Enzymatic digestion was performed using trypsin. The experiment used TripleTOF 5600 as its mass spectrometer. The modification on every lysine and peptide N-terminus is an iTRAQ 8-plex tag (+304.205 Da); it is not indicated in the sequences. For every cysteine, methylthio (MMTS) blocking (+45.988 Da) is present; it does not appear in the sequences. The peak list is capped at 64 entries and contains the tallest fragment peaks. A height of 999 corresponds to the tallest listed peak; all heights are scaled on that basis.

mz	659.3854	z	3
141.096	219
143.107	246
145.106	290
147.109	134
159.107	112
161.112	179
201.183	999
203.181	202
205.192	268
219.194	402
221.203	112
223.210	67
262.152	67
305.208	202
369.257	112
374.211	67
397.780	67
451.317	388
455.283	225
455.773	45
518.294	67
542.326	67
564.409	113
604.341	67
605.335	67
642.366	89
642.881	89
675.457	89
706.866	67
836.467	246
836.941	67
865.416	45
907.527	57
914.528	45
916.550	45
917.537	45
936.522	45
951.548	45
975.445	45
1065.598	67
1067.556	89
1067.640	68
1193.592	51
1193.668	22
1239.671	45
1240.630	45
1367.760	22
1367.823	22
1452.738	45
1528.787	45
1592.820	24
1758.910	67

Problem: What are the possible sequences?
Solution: KGDSSAEELK
Est. probability: 0.99

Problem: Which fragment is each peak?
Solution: y1 451.317 | b3^2+ 455.283 | y2 564.409 | b1^2+ 369.257 | b7^2+ 642.366 | b5-18 1065.598 | b5^2+ 542.326 | b8^2+ 706.866

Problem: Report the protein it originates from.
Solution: Large ribosomal subunit protein eL13 (RPL13, P26373), residues 136 to 145.

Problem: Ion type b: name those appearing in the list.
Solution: b1, b3, b5, b7 and b8.

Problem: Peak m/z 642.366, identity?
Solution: The peak at m/z 642.366 comes from b7^2+, that is, the first 7 residues (KGDSSAE), charge 2+.